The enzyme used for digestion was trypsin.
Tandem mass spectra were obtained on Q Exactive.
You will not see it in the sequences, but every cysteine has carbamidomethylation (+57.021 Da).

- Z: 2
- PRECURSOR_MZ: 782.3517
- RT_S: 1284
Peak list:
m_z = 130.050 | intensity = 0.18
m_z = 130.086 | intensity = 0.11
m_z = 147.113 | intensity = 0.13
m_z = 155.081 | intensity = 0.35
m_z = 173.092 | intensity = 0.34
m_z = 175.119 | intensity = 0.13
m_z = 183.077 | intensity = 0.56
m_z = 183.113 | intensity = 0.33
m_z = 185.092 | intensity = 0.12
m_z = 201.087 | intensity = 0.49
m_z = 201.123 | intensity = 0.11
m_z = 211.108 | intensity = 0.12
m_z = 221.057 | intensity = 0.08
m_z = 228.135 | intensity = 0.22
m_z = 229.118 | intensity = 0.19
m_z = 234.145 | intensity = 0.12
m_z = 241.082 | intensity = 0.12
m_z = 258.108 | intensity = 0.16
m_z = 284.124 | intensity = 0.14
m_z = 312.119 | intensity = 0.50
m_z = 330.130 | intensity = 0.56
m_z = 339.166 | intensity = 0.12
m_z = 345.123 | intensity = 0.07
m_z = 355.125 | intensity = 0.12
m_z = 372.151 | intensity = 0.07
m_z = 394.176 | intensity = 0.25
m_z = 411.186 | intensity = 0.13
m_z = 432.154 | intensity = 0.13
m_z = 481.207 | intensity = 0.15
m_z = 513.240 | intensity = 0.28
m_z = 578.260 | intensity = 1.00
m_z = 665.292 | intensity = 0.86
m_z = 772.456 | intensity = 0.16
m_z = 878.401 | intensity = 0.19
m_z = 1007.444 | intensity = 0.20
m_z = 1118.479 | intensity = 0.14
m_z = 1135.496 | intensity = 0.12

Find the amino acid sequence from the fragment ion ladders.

Neutral mass 1562.689 Da (precursor m/z 782.3517, 2+).

Start at 19.018 (water plus a proton) and follow the y series from the C-terminus:
y1 147.113: +128.095 = K
y2 234.145: +87.032 = S
y3 394.176: +160.031 = C(+57.02)
y4 481.207: +87.031 = S
y5 578.260: +97.053 = P
y6 665.292: +87.032 = S
y8 878.401: +213.109 = maybe G + R, or N + V; order not shown
y9 1007.444: +129.043 = E
y10 1135.496: +128.052 = Q
From the last y ion up to MH+: 428.20 = an open gap

b ladder (N-terminus first), start = proton (1.007):
b2 201.087: +200.080 = maybe A + E; order not shown
b3 330.130: +129.043 = E

Given the precursor mass, the b ion at 330.130 and the y ion at 1135.496 break bonds that are 99.08 apart: V

Reading, N- to C-terminus: [gap 200.080]EVQE[gap 213.109]SPSCSK (unresolved stretches are given as masses).

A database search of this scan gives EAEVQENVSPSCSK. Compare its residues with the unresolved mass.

- EA: calculated 200.080, observed 200.080
- NV: calculated 213.111, observed 213.109
Total: 1562.688 Da calculated, 1562.689 Da from the precursor.

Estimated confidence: 99%
Labelled peaks: 130.09 (y1-NH3); 147.11 (y1); 173.09 (a2); 183.08 (b2-H2O); 185.09 (SP internal); 201.09 (b2); 201.12 (EV-CO internal); 211.11 (EV-H2O internal); 228.14 (VQ internal); 229.12 (EV internal); 234.15 (y2); 258.11 (QE internal); 312.12 (b3-H2O); 330.13 (b3); 345.12 (PSC internal); 372.15 (QEN internal); 394.18 (y3); 411.19 (b4-H2O); 432.15 (SPSC internal); 481.21 (y4); 578.26 (y5); 665.29 (y6); 878.40 (y8); 1007.44 (y9); 1118.48 (y10-NH3); 1135.50 (y10)